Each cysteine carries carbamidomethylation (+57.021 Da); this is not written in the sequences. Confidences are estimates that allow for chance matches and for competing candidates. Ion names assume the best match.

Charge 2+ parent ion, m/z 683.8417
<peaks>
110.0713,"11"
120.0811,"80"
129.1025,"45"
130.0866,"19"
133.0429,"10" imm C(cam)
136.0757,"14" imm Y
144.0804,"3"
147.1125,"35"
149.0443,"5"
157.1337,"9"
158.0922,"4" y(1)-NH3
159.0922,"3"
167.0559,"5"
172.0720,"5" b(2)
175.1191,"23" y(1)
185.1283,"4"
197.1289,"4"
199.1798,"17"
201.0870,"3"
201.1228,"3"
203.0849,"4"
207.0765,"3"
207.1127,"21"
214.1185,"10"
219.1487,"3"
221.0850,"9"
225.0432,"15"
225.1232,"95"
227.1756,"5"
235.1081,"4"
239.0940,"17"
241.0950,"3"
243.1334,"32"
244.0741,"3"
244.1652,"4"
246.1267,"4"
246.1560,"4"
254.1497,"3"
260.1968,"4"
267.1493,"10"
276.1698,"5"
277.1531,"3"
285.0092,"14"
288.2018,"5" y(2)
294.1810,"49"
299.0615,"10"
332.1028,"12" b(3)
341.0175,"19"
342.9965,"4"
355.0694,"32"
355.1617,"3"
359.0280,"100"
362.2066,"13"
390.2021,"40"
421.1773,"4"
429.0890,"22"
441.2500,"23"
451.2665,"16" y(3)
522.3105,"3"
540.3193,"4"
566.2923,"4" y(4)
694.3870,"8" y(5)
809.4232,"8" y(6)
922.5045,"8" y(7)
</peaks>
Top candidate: GNCILDKDYLR
Chance of being right: 90%
Modified residues: only the fixed ones
Formula: C58H95N17O19S
Precursor mass error: -1.6 ppm
Matched intensity: 12%
Bond coverage: 9 of 10
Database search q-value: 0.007

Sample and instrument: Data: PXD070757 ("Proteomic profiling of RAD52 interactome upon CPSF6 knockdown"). Sampled organism(s): Homo sapiens. The sample: strain: HEK293T; material: cells; genotype: control shRNA; treatment: RAD52-FLAG bait; extract: anti-FLAG immunoprecipitation. Enzyme used for proteolysis: trypsin. The mass spectrometer used was Q Exactive, with HCD as the fragmentation method.